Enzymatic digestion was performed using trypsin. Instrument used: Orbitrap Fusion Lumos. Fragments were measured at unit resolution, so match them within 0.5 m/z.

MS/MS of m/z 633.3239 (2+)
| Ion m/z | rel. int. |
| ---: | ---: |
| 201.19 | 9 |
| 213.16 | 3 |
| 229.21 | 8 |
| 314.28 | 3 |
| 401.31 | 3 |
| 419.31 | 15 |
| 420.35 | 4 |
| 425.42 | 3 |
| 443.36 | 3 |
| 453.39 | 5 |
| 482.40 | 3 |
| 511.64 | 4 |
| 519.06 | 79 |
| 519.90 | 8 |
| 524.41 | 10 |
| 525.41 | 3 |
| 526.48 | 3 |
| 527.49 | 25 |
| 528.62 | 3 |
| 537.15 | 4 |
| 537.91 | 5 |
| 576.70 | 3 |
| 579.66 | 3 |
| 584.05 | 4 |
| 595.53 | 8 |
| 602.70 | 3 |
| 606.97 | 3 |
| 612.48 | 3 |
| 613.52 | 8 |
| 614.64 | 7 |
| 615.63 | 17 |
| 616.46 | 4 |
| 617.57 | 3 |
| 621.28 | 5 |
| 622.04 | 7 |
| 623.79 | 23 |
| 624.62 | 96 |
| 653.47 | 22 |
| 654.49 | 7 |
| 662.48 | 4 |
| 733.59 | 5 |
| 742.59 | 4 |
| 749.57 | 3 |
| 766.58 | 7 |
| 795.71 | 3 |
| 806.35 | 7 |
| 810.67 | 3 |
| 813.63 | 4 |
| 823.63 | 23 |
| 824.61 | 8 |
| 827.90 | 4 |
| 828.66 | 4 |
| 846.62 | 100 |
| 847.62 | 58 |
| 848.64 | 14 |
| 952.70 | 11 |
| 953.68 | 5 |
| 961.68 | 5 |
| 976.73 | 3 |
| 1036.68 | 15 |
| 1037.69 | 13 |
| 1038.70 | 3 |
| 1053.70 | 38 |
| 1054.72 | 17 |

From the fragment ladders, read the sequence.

The precursor at m/z 633.3239, charge 2+, has a neutral mass of 1264.633 Da.

y series (read from the C-terminus; start 19.018, water plus a proton):
y ion 453.39: +434.37 = an open gap
y ion 524.41: +71.02 = A
y ion 653.47: +129.06 = E
y ion 766.58: +113.11 = L/I
y ion 823.63: +57.05 = G
y ion 952.70: +129.07 = E
y ion 1053.70: +101.00 = T
Subtracting the last y ion from MH+: 211.94 = possibly D + P, or L/I + V

b-ion ladder, read starting at the N-terminus, from a single proton (1.007):
b ion 443.36: +442.35 = an open gap
b ion 613.52: +170.16 = possibly A + V, or G + L/I
b ion 742.59: +129.07 = E
b ion 813.63: +71.04 = A
b ion 976.73: +163.10 = Y
Taking water and the last b ion from MH+ leaves 270.90 = possibly D + R

That gives (211.94 Da)TEGLEAY(270.90 Da); these steps do not settle the rest. L = Leu or Ile.

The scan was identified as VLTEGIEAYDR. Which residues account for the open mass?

211.94: VL, 212.152 by calculation
270.90: DR, 271.128 by calculation
The whole peptide comes to 1264.630 Da, against 1264.633 measured.

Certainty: very high
Interpreted peaks:
- y3, 453.39
- y4, 524.41
- y5, 653.47
- y6, 766.58
- y7, 823.63
- y8, 952.70
- y9, 1053.70
- y9 2+, 527.49
- y10 2+, 584.05
- b4, 443.36
- b6, 613.52
- b7, 742.59
- b8, 813.63
- b9, 976.73
- y6-NH3, 749.57
- y9-NH3, 1036.68
- b4-H2O, 425.42
- b5-H2O, 482.40
- b6-H2O, 595.53
- precursor-H2O 2+, 624.62
- y4 isotope, 525.41
- y5 isotope, 654.49
- y7 isotope, 824.61
- y8 isotope, 953.68
- y9 isotope, 1054.72